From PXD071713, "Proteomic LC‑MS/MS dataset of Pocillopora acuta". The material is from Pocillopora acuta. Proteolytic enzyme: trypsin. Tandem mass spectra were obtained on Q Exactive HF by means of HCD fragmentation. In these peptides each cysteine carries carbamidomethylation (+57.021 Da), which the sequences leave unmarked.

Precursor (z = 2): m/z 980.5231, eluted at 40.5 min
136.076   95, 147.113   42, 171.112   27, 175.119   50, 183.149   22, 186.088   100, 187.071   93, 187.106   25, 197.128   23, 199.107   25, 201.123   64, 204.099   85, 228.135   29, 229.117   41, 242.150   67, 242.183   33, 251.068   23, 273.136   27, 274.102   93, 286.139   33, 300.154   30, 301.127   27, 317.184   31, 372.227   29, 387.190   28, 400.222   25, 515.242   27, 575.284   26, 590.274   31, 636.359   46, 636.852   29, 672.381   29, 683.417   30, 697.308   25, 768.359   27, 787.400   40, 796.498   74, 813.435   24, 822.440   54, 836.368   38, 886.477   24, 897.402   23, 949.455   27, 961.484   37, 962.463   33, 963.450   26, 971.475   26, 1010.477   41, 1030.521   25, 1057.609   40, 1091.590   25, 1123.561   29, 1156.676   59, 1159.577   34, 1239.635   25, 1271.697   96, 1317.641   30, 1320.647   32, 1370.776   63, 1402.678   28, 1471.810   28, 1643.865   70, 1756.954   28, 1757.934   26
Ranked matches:
  IKVGSPTIGGFVDVTGDLQG | almost certain
Modified residues: none
Precursor mass error: +0.2 ppm
Cleavages seen: 10 of 19
Termini: one end was not made by the enzyme
Residues whose order the peaks leave open: I1-K2, V3-T7, G9-F11, G16-D17, Q19-G20
Peak assignments: 186.088 (y2-H2O), 187.071 (y2-NH3), 204.099 (y2), 228.135 (int(IGG)), 242.183 (b2), 274.102 (int(TGD)), 286.139 (int(SPT)), 300.154 (y3-NH3), 317.184 (y3), 372.227 (int(KVGS)), 387.190 (int(TGDL)), 590.274 (y6), 636.359 (b13++), 683.417 (b7), 796.498 (b8), 813.435 (b17-H2O++), 822.440 (b17++), 1057.609 (b11), 1156.676 (b12), 1271.697 (b13), 1370.776 (b14), 1471.810 (b15), 1643.865 (b17), 1756.954 (b18)